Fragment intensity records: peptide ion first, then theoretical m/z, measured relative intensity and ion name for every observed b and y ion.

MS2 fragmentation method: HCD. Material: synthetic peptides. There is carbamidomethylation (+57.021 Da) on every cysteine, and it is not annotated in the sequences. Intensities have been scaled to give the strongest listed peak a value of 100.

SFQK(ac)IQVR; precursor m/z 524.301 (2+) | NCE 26
BEGIN PEAKS
175.119 ... 22 = y_1
235.108 ... 36 = b_2
274.187 ... 24 = y_2
363.166 ... 12 = b_3
402.246 ... 51 = y_3
407.251 ... 54 = y_6^2
480.785 ... 18 = y_7^2
515.330 ... 63 = y_4
533.272 ... 28 = b_4
646.356 ... 6 = b_5
685.436 ... 86 = y_5
774.414 ... 2 = b_6
813.494 ... 100 = y_6
873.483 ... 4 = b_7
END PEAKS

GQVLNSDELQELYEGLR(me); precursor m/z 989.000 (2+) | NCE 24
BEGIN PEAKS
186.087 ... 51 = b_2
189.135 ... 20 = y_1
285.156 ... 100 = b_3
302.219 ... 5 = y_2
359.240 ... 36 = y_3
398.240 ... 43 = b_4
488.283 ... 40 = y_4
512.283 ... 18 = b_5
599.315 ... 15 = b_6
651.346 ... 68 = y_5
714.342 ... 9 = b_7
733.362 ... 2 = y_12^2
764.430 ... 44 = y_6
790.384 ... 10 = y_13^2
843.384 ... 14 = b_8
846.926 ... 64 = y_14^2
893.473 ... 60 = y_7
896.460 ... 45 = y_15^2
956.468 ... 21 = b_9
960.489 ... 4 = y_16^2
1021.531 ... 82 = y_8
1084.527 ... 14 = b_10
1134.615 ... 49 = y_9
1213.570 ... 15 = b_11
1263.658 ... 35 = y_10
1326.654 ... 19 = b_12
1378.685 ... 48 = y_11
1465.717 ... 67 = y_12
1489.717 ... 8 = b_13
1579.760 ... 94 = y_13
1618.760 ... 7 = b_14
1675.781 ... 3 = b_15
1692.844 ... 26 = y_14
1788.865 ... 4 = b_16
1791.912 ... 4 = y_15
END PEAKS

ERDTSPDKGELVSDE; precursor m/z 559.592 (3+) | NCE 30
BEGIN PEAKS
148.060 ... 100 = y_1
263.087 ... 73 = y_2
295.132 ... 3 = b_5^2
350.119 ... 33 = y_3
401.178 ... 4 = b_3
449.188 ... 5 = y_4
502.226 ... 12 = b_4
558.252 ... 46 = b_10^2
589.258 ... 70 = b_5
614.794 ... 78 = b_11^2
664.328 ... 51 = b_12^2
707.844 ... 19 = b_13^2
765.358 ... 77 = b_14^2
801.337 ... 32 = b_7
929.432 ... 13 = b_8
986.454 ... 7 = b_9
1115.496 ... 7 = b_10
END PEAKS

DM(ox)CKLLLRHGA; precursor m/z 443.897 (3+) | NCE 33
BEGIN PEAKS
147.076 ... 42 = y_2
220.622 ... 2 = y_4^2
263.070 ... 19 = b_2
276.101 ... 5 = b_4^2
277.164 ... 12 = y_5^2
284.135 ... 27 = y_3
332.643 ... 2 = b_5^2
333.706 ... 20 = y_6^2
390.248 ... 24 = y_7^2
423.100 ... 12 = b_3
440.236 ... 44 = y_4
454.295 ... 31 = y_8^2
523.778 ... 5 = b_8^2
534.311 ... 76 = y_9^2
551.195 ... 9 = b_4
553.320 ... 100 = y_5
592.307 ... 4 = b_9^2
607.828 ... 9 = y_10^2
620.818 ... 2 = b_10^2
664.279 ... 13 = b_5
666.405 ... 53 = y_6
777.363 ... 2 = b_6
779.489 ... 30 = y_7
907.584 ... 2 = y_8
END PEAKS

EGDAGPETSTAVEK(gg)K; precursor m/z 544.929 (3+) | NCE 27
BEGIN PEAKS
147.113 ... 5 = y_1
187.071 ... 6 = b_2
259.650 ... 1 = y_3^2
302.098 ... 5 = b_3
309.184 ... 8 = y_4^2
344.703 ... 6 = y_5^2
389.251 ... 16 = y_2
395.227 ... 6 = y_6^2
430.157 ... 4 = b_5
438.743 ... 5 = y_7^2
489.267 ... 7 = y_8^2
518.293 ... 38 = y_3
553.788 ... 3 = y_9^2
602.314 ... 100 = y_10^2
617.362 ... 57 = y_4
630.825 ... 93 = y_11^2
656.252 ... 8 = b_7
666.344 ... 17 = y_12^2
688.399 ... 49 = y_5
723.857 ... 10 = y_13^2
752.368 ... 5 = y_14^2
757.300 ... 5 = b_8
789.446 ... 28 = y_6
844.332 ... 4 = b_9
876.479 ... 20 = y_7
945.380 ... 3 = b_10
977.526 ... 16 = y_8
1016.417 ... 4 = b_11
1106.569 ... 4 = y_9
END PEAKS

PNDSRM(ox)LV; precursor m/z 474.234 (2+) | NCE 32
BEGIN PEAKS
118.086 ... 10 = y_1
212.103 ... 31 = b_2
231.170 ... 5 = y_2
285.635 ... 4 = b_5^2
327.130 ... 10 = b_3
359.153 ... 29 = b_6^2
378.206 ... 1 = y_3
415.695 ... 13 = b_7^2
534.307 ... 4 = y_4
570.263 ... 5 = b_5
621.339 ... 40 = y_5
717.298 ... 6 = b_6
736.366 ... 47 = y_6
830.383 ... 4 = b_7
850.409 ... 100 = y_7
END PEAKS

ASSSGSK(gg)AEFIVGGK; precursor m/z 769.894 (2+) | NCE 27
BEGIN PEAKS
147.113 ... 12 = y_1
159.076 ... 11 = b_2
204.134 ... 19 = y_2
246.108 ... 5 = b_3
261.156 ... 100 = y_3
360.224 ... 64 = y_4
390.162 ... 5 = b_5
473.308 ... 20 = y_5
531.801 ... 7 = y_9^2
575.317 ... 16 = y_10^2
603.828 ... 21 = y_11^2
620.377 ... 24 = y_6
647.344 ... 46 = y_12^2
690.859 ... 67 = y_13^2
719.332 ... 16 = b_7
734.376 ... 28 = y_14^2
749.419 ... 31 = y_7
790.369 ... 10 = b_8
820.456 ... 62 = y_8
919.412 ... 9 = b_9
1062.594 ... 24 = y_9
1066.480 ... 14 = b_10
1149.626 ... 22 = y_10
1179.564 ... 20 = b_11
1206.648 ... 32 = y_11
1278.632 ... 21 = b_12
1293.680 ... 11 = y_12
1335.654 ... 5 = b_13
1380.712 ... 8 = y_13
END PEAKS

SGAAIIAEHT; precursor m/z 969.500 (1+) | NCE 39
BEGIN PEAKS
145.061 ... 10 = b_2
216.098 ... 87 = b_3
257.124 ... 40 = y_2
287.135 ... 100 = b_4
386.167 ... 5 = y_3
400.219 ... 33 = b_5
457.204 ... 7 = y_4
513.303 ... 4 = b_6
570.288 ... 3 = y_5
584.340 ... 2 = b_7
END PEAKS

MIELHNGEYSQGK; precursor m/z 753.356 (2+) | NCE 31
BEGIN PEAKS
147.113 ... 19 = y_1
204.134 ... 69 = y_2
245.132 ... 74 = b_2
332.193 ... 14 = y_3
374.174 ... 93 = b_3
419.225 ... 36 = y_4
487.258 ... 7 = b_4
510.231 ... 70 = y_9^2
566.773 ... 33 = y_10^2
582.288 ... 31 = y_5
624.317 ... 25 = b_5
631.294 ... 34 = y_11^2
680.304 ... 6 = b_12^2
687.836 ... 20 = y_12^2
711.331 ... 5 = y_6
738.360 ... 22 = b_6
768.352 ... 49 = y_7
882.395 ... 97 = y_8
924.424 ... 25 = b_8
1019.454 ... 100 = y_9
1087.488 ... 17 = b_9
1132.538 ... 29 = y_10
1174.520 ... 13 = b_10
1261.581 ... 36 = y_11
1302.578 ... 8 = b_11
1359.600 ... 13 = b_12
END PEAKS